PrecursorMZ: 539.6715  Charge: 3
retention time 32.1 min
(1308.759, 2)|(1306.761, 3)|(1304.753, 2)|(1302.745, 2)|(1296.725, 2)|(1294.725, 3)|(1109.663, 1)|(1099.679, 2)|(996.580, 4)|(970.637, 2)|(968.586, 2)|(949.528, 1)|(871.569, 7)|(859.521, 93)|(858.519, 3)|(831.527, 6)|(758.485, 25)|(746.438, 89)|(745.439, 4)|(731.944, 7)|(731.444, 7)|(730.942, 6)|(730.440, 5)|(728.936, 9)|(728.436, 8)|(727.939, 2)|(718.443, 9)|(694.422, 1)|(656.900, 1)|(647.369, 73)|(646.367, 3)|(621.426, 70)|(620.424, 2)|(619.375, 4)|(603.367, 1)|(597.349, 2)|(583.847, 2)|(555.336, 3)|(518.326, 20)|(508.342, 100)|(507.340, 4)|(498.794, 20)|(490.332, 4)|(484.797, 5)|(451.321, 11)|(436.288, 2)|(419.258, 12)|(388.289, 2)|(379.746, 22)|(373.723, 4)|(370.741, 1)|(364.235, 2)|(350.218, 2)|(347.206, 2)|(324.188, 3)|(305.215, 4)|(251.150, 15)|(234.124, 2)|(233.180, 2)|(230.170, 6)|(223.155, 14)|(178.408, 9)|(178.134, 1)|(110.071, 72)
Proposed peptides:
- [TMTpro]-NVEVLHLGK[TMTpro], probability 99%
Modifications: a TMTpro tag on the N-terminus and a TMTpro tag on K9 | Theoretical neutral mass: 1615.9907 Da | Precursor error: +1.2 ppm | Explained intensity: 85% | Cleavages seen: 8 of 8 | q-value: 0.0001 | Source protein: Peroxisomal ATPase PEX1 (PEX1, O43933) | Protein positions: 403-411 | Measured neutral mass: 1615.993 Da | Order not shown by the fragments: none
Explained peaks: {"110.071": "immonium H", "223.155": "internal LH-CO", "251.150": "internal LH", "305.215": "cleaved tag", "350.218": "internal VLH", "364.235": "internal LHL", "379.746": "y4(2+)", "419.258": "b1", "436.288": "y5(2+)", "451.321": "y1", "490.332": "a2", "498.794": "b6(2+)", "508.342": "y2", "518.326": "b2", "555.336": "b7(2+)", "583.847": "b8(2+)", "619.375": "a3", "621.426": "y3", "647.369": "b3", "718.443": "a4", "746.438": "b4", "758.485": "y4", "831.527": "a5", "859.521": "b5", "871.569": "y5", "968.586": "a6", "970.637": "y6", "996.580": "b6", "1099.679": "y7", "1109.663": "b7"}

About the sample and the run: Sample organism: Homo sapiens. The digestion used trypsin. The instrument in this experiment was Orbitrap Fusion Lumos; ions were fragmented by HCD.